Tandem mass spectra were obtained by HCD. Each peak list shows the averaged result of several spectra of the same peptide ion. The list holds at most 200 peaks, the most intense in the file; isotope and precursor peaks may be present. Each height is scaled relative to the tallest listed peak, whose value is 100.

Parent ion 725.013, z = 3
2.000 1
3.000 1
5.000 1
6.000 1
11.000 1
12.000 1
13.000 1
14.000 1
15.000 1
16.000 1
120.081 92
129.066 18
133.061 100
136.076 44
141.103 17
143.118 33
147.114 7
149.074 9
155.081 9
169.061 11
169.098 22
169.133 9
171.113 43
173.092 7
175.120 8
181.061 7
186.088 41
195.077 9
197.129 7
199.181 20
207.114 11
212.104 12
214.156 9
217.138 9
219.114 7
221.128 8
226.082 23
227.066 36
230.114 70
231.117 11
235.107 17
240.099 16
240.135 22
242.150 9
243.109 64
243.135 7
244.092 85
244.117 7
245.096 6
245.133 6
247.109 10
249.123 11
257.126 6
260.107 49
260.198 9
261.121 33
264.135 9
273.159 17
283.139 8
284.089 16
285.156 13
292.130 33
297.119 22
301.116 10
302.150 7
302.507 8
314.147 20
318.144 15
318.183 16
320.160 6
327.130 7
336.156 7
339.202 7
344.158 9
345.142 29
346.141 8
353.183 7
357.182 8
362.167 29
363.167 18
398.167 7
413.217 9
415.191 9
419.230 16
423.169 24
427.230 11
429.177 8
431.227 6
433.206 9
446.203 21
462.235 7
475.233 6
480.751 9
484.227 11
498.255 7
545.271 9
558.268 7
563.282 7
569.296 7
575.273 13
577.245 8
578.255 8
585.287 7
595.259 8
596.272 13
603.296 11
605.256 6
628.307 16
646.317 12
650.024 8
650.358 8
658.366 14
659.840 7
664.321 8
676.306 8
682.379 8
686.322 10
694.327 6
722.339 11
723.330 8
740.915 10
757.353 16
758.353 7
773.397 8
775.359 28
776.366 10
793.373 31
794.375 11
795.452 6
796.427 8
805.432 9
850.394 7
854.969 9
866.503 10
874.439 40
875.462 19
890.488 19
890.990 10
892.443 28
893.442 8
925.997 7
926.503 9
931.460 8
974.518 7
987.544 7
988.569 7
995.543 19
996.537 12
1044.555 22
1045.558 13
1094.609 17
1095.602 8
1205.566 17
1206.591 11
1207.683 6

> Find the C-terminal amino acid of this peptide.
Asparagine, i.e. N.

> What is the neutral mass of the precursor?
Using (m/z − 1.00728) × 3, the mass is 2172.017 Da.

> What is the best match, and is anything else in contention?
VAFTGSTEVGQQIMQYATQN (prob. 0.99)

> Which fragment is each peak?
y1 133.061; y2 261.121; y3 362.167; y4 433.206; y5 596.272; b2 171.113; b3 318.183; b4 419.230; b6 563.282; b8 793.373; b9 892.443; y2-H2O 243.109; y2-NH3 244.092; y3-H2O 344.158; y3-NH3 345.142; y4-H2O 415.191; b6-H2O 545.271; b7-H2O 646.317; b8-H2O 775.359; b9-H2O 874.439; b10-H2O 931.460; a2 143.118; internal-VGQ 285.156; internal-AFT-H2O 302.150; internal-GQQ 314.147; internal-YAT-H2O 318.144; internal-AFT 320.160; internal-YAT 336.156; internal-QYA 363.167; internal-VGQQ 413.217; internal-MQY 423.169; internal-GQQI 427.230; imm. F 120.081; imm. Y 136.076; y2-NH3 13C 245.096; y3-NH3 13C 346.141; b8-H2O 13C 776.366; b8 13C 794.375; b9 13C 893.442

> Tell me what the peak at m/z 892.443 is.
That's b9 at m/z 892.443, in other words the first 9 residues (VAFTGSTEV), charge 1+.

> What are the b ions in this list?
b2, b3, b4, b6, b8 and b9.

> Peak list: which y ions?
y1, y2, y3, y4 and y5.

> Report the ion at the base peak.
At m/z 133.061 the ion is y1, which denotes the last residue (N), charge 1+.